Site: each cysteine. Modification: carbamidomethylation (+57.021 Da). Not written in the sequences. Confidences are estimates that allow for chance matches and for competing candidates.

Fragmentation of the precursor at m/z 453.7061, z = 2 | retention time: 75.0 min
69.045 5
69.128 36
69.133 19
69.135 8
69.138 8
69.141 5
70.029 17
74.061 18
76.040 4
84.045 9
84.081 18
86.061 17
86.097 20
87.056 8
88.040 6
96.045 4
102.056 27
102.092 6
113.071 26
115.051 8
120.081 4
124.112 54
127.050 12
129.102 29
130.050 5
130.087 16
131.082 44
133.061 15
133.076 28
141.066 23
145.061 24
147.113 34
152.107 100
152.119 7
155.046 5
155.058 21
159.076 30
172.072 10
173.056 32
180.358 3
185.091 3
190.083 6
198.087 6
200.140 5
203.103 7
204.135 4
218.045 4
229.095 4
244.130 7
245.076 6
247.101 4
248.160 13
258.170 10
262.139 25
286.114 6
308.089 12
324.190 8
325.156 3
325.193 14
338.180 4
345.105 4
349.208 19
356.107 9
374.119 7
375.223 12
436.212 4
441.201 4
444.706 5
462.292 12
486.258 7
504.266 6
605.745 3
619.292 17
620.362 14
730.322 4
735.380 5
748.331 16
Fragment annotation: [(147.113, "y(1) +K"), (262.139, "y(2) +D"), (375.223, "y(3) +L"), (504.266, "y(4) +E"), (619.292, "y(5) +D"), (748.331, "y(6) +E"), (159.076, "b(2) +GT"), (129.102, "y(1)-H2O"), (130.087, "y(1)-NH3"), (244.130, "y(2)-H2O"), (486.258, "y(4)-H2O"), (730.322, "y(6)-H2O"), (141.066, "b(2)-H2O"), (131.082, "a(2)"), (356.107, "int EDE-H2O"), (374.119, "int EDE"), (74.061, "imm. T"), (84.045, "imm. E-H2O"), (84.081, "imm. K-NH3"), (86.097, "imm. L/I"), (88.040, "imm. D"), (102.056, "imm. E")]
Best match: GTEDELDK
Posterior probability: 99%
Runners-up: nothing close
PTMs: none; Precursor error: -0.2 ppm; Backbone bonds with an ion: 6 of 7; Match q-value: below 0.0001; Precursor neutral mass: 905.398 Da; Order taken from the database: G1-T2

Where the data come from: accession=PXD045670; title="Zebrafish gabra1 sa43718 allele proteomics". Source species: Danio rerio. Proteins were proteolysed with trypsin. For these measurements the instrument was Q Exactive.